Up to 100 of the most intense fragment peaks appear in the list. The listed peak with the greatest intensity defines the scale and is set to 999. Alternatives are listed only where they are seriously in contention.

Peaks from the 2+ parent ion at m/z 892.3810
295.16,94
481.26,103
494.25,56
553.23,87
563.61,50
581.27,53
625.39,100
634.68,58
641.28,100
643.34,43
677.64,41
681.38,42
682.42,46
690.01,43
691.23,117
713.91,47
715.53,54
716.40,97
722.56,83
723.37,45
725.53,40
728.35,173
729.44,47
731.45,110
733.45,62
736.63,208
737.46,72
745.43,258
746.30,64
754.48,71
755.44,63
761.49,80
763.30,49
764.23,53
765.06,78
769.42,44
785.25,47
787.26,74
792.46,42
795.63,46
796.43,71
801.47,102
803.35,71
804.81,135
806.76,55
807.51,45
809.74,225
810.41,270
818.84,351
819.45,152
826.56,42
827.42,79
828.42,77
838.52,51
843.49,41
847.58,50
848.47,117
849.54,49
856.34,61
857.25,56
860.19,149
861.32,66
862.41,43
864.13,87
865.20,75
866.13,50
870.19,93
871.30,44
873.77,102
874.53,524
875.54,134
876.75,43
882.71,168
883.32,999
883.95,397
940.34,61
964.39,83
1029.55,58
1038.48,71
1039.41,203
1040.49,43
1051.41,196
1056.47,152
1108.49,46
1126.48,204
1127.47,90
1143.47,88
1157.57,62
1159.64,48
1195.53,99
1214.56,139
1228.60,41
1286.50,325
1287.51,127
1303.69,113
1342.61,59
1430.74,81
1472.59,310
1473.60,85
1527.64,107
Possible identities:
1. QQGQQYSHVSC(cam)WFE, 99%
Molecular formula: C78H106N22O25S | Monoisotopic mass: 1782.7420 Da | Matched intensity: 46% | Backbone bonds with an ion: 11 of 13 | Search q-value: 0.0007 | Measured neutral mass: 1782.747 Da | Residues the ladder does not order: G3-Q4
Fragment matches: 883.32: precursor-H2O++; 818.84: b13++; 1286.50: b11-NH3; 1472.59: b12-NH3; 745.43: b12++; 1126.48: b10-NH3; 1039.41: b9-NH3; 1051.41: y8; 728.35: y5; 1056.47: b9; 1214.56: y9; 1287.51: b11-NH3 M+1; 1303.69: b11; 1527.64: y12; 481.26: y3; 641.28: y4; 716.40: b6-NH3; 295.16: y2; 1127.47: b10-NH3 M+1; 1143.47: b10; 553.23: b5-NH3; 1473.60: b12-NH3 M+1; 964.39: y7; 827.42: y6; 1038.48: b9-H2O; 803.35: b7-NH3; 733.45: b6; 940.34: b8-NH3; 1342.61: y10; 715.53: b6-H2O; 729.44: y5 M+1; 1040.49: b9-NH3 M+1; 792.46: a7

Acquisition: Acquisition: CID on Orbitrap Fusion ETD. Fragments were measured at unit resolution, so match them within 0.5 m/z. Material: synthetic peptides.